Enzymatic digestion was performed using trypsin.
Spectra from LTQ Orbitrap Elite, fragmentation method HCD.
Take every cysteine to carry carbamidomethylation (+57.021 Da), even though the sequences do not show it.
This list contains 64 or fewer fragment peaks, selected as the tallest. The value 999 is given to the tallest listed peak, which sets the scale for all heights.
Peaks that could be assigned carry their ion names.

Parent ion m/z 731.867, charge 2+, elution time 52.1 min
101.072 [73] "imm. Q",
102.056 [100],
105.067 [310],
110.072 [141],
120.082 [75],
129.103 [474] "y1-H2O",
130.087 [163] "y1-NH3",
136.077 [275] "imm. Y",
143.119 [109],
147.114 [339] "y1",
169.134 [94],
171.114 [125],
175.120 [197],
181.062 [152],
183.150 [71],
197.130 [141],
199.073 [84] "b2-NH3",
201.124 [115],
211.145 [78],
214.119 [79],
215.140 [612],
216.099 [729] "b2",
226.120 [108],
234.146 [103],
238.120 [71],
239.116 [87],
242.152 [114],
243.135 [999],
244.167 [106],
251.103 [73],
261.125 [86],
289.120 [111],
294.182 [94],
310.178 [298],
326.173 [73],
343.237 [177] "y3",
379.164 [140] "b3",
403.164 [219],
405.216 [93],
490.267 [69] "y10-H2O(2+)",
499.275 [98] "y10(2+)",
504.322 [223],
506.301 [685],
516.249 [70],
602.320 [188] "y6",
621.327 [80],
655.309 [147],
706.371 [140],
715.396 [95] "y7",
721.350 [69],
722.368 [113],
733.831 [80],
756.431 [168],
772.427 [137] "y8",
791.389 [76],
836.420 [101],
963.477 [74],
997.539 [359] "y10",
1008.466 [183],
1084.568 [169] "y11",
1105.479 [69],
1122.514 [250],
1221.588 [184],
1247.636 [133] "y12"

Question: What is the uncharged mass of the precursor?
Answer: The expression (m/z − 1.00728) × 2 evaluates to 1461.719 Da.

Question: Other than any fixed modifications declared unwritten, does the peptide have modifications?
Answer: No reportable modification.

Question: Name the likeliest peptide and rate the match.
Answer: SQYSPQGIGSDPVK
Certainty: very high, 99%
Further peaks fit a co-eluting peptide: IEVNGDNTDPVYK [z=2] - b2 243.135, y2 310.178, y4 506.301, y5 621.327, y7 836.420, y9 1008.466, y10 1122.514, y11 1221.588